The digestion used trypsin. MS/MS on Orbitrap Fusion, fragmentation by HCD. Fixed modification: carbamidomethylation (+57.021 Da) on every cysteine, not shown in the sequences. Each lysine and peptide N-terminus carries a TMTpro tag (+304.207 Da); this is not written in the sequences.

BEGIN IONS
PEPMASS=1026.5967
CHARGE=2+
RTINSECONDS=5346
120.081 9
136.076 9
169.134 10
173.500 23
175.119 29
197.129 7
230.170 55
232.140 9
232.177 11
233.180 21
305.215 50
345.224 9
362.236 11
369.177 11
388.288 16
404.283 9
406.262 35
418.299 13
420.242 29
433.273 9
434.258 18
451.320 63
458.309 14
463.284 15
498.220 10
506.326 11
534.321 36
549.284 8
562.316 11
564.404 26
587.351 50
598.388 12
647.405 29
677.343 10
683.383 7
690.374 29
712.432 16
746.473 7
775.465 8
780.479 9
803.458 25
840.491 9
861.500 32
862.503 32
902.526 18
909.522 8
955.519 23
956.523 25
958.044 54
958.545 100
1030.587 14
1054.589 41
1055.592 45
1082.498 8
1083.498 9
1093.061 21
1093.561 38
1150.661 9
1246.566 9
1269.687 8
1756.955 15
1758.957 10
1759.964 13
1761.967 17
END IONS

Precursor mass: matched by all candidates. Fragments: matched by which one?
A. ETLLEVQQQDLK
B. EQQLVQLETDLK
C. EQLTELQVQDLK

Answer: B, EQQLVQLETDLK.

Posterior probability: 99%
Assignments: 451.320 y1+; 305.215 whole tag; 534.321 a2+; 406.262 a1+; 690.374 b3+; 564.404 y2+; 803.458 b4+; 434.258 b1+; 902.526 b5+; 1030.587 b6+; 562.316 b2+; 1150.661 y7+; 780.479 y4+; 909.522 y5+; 775.465 a4+